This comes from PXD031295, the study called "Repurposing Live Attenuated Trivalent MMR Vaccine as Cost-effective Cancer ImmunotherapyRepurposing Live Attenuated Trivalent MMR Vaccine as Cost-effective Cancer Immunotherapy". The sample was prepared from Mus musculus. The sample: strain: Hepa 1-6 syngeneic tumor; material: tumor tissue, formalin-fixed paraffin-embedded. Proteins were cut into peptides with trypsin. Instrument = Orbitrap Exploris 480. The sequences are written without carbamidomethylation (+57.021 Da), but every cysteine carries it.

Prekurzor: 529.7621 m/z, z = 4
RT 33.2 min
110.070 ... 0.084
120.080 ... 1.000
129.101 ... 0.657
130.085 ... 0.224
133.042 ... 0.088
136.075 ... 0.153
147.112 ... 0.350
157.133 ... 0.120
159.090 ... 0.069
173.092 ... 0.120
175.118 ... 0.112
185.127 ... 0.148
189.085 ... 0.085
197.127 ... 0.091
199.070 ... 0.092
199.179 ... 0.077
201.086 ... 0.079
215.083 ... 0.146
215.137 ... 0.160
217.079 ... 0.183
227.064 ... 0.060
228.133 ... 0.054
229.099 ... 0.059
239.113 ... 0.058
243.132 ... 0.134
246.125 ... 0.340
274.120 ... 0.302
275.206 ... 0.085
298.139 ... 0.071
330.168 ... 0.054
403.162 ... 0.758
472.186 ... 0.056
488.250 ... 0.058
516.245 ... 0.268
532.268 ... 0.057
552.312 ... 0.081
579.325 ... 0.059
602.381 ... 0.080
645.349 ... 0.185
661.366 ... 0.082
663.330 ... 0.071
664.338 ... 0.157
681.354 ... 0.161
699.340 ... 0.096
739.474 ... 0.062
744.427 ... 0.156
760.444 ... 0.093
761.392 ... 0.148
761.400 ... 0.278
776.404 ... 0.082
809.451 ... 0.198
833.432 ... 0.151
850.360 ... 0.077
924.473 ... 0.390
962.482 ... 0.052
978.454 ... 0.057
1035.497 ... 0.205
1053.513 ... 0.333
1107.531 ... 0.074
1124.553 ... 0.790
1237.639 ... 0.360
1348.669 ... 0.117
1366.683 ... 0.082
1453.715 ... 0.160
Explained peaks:
| m/z | ion |
|---|---|
| 147.112 | y1 +K |
| 275.206 | y2 +K |
| 552.312 | y4 +NY |
| 681.354 | y5 +E |
| 809.451 | y6 +K |
| 924.473 | y7 +D |
| 1053.513 | y8 +E |
| 1124.553 | y9 +A |
| 1237.639 | y10 +L |
| 1366.683 | y11 +E |
| 1453.715 | y12 +S |
| 274.120 | b2 +CL |
| 403.162 | b3 +E |
| 516.245 | b4 +L |
| 129.101 | y1-H2O |
| 130.085 | y1-NH3 |
| 1035.497 | y8-H2O |
| 1107.531 | y9-NH3 |
| 1348.669 | y11-H2O |
| 133.042 | a1 |
| 246.125 | a2 |
| 488.250 | a4 |
| 157.133 | int. LA-CO |
| 173.092 | int. AE-CO |
| 185.127 | int. LA |
| 189.085 | int. SE-CO |
| 199.070 | int. SE-H2O |
| 201.086 | int. AE |
| 215.137 | int. LE-CO |
| 217.079 | int. SE |
| 243.132 | int. LE |
| 120.080 | imm(F) |
| 136.075 | imm(Y) |
First choice: CLELFSELAEDKENYKK
ID confidence: near certain
PTMs: only the fixed ones; Formula: C93H146N22O32S; Theoretical neutral mass: 2115.0194 Da; Precursor error: -0.1 ppm; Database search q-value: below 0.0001; Protein's organism: Mus musculus; Stretches of unproven order: C1-L2, N14-Y15